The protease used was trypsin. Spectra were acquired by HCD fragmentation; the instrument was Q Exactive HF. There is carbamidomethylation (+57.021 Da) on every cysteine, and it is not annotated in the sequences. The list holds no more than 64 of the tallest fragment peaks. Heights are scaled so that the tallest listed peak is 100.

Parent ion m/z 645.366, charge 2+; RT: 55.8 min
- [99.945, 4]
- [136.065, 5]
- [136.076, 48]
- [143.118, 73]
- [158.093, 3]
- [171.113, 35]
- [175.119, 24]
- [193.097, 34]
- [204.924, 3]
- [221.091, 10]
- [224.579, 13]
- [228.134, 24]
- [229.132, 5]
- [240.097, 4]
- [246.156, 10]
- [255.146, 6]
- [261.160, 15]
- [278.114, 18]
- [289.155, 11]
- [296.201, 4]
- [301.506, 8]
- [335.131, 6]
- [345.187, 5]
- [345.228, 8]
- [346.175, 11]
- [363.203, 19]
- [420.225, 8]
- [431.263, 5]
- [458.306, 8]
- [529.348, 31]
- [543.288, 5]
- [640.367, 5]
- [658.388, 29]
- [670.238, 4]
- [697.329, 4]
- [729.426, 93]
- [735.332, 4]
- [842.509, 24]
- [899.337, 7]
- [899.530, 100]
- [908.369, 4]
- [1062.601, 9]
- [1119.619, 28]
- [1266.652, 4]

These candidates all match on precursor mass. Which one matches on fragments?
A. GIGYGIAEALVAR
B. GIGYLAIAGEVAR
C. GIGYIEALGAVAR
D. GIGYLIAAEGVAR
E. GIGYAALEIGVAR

Final answer: A, GIGYGIAEALVAR. Matched b and y ion counts: 13 for A, 8 for B, 8 for C, 8 for D and 8 for E.

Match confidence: 99%
Annotated peaks: 899.530 = y9+; 729.426 = y7+; 143.118 = a2+; 136.076 = imm. Y; 171.113 = b2+; 193.097 = GY-CO internal; 529.348 = y5+; 658.388 = y6+; 1119.619 = y11+; 228.134 = b3+; 175.119 = y1+; 842.509 = y8+; 278.114 = GYG internal; 221.091 = GY internal; 246.156 = y2+; 1062.601 = y10+; 458.306 = y4+; 345.228 = y3+; 543.288 = b6-H2O+; 229.132 = y2-NH3+; 158.093 = y1-NH3+